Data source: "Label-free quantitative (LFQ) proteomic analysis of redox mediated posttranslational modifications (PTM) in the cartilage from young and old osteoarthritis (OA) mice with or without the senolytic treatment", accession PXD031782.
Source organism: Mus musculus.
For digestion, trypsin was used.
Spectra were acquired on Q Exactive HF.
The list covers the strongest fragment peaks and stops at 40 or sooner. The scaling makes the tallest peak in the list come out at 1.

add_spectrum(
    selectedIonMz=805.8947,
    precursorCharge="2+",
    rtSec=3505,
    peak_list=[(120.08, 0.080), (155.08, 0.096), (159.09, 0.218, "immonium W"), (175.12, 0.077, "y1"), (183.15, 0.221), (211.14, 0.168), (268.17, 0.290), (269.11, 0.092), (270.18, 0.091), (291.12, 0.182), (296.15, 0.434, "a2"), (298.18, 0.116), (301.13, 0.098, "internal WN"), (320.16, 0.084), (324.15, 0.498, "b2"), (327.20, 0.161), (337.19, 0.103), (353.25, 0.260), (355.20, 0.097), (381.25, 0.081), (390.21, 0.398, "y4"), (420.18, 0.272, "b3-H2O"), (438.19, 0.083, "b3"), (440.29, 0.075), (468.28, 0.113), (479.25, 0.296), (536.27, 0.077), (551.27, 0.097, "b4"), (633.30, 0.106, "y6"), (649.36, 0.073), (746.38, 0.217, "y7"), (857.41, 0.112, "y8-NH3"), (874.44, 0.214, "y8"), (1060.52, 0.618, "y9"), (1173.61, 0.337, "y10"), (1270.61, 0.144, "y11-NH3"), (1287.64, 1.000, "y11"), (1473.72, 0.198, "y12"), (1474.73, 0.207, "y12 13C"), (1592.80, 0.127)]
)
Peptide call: HWNIWQIQDSAGR
Posterior probability: 99%
PTMs: none
Molecular formula: C72H103N23O20
Precursor mass error: -0.1 ppm
Cleavages seen: 9 of 12
Organism: Mus musculus
Stretches of unproven order: Q8-D9, S10-G12